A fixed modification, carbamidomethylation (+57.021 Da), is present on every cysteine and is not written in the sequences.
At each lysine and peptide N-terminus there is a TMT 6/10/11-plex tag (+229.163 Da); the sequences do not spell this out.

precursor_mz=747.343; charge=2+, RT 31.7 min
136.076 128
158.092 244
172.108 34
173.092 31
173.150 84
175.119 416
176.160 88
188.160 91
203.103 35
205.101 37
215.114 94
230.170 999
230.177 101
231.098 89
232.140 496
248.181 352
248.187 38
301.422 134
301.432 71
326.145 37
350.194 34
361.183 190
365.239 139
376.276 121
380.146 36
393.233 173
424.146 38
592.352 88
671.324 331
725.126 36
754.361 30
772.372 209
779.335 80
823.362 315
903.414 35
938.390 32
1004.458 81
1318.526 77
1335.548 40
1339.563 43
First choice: YYDTMTEEGR
Confidence: 99%
Modified residues: only the fixed ones | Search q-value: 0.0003
Fragment matches:
whole tag 230.17
y2 232.14
y1 175.12
b3 671.32
y7 823.36
y1-NH3 158.09
b4 772.37
y3 361.18
b1 393.23
a1 365.24
imm Y 136.08
y2-NH3 215.11
int(TE) 231.10
b6 1004.46
int(YDT) 380.15
int(TE-CO) 203.10
b5 903.41
y8 938.39
b4-H2O 754.36

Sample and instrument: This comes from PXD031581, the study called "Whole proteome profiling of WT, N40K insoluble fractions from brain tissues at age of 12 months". The sample was taken from Mus musculus. Recorded for this sample: run type: fraction series; material: hippocampus; time: 12 months of age; extract: RIPA-insoluble fraction (8 M urea, 2% SDS); tmt mix: wild type and N40K transgenic; fraction: 29. The proteins underwent trypsin digestion. Fragmentation was carried out by HCD, with Q Exactive HF as the instrument.